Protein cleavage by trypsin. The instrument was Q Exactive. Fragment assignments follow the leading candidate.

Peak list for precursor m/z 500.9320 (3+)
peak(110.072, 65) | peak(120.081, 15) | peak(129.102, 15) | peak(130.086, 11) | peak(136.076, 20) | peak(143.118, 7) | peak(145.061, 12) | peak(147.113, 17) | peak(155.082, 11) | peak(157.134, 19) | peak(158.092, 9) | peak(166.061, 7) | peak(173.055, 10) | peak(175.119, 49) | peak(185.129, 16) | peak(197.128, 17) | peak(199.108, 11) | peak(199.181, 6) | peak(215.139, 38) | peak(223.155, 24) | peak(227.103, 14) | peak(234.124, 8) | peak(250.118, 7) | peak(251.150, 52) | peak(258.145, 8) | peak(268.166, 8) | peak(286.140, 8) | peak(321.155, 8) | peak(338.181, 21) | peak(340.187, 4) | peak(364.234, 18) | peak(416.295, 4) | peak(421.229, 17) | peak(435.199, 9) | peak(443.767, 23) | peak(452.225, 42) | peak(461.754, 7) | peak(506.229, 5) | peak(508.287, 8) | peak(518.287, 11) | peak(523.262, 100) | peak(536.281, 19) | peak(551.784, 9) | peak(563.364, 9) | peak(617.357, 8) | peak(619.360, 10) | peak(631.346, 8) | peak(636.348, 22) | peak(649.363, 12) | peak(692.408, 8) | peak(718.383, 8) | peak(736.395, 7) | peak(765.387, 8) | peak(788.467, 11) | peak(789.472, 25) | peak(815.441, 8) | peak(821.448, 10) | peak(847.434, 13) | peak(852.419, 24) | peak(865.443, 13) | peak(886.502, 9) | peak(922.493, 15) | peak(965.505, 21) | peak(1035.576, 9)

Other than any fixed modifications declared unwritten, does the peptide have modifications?
No, none to report.

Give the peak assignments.
110.072: imm H
136.076: imm Y
145.061: a2
157.134: int IA-CO
158.092: y1-NH3
173.055: b2
175.119: y1
185.129: int IA
223.155: int LH-CO
251.150: int LH
258.145: a3
286.140: b3
321.155: y2-NH3
338.181: y2
364.234: int LLH
435.199: y3-NH3
452.225: y3
506.229: y4-NH3
508.287: a5
523.262: y4
536.281: b5
551.784: y9++
636.348: y5
649.363: b6
718.383: b7-H2O
736.395: b7
765.387: y6
847.434: b8-H2O
852.419: y7
865.443: b8
965.505: y8

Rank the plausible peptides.
DGLLHISEIANYR
Probability: 99%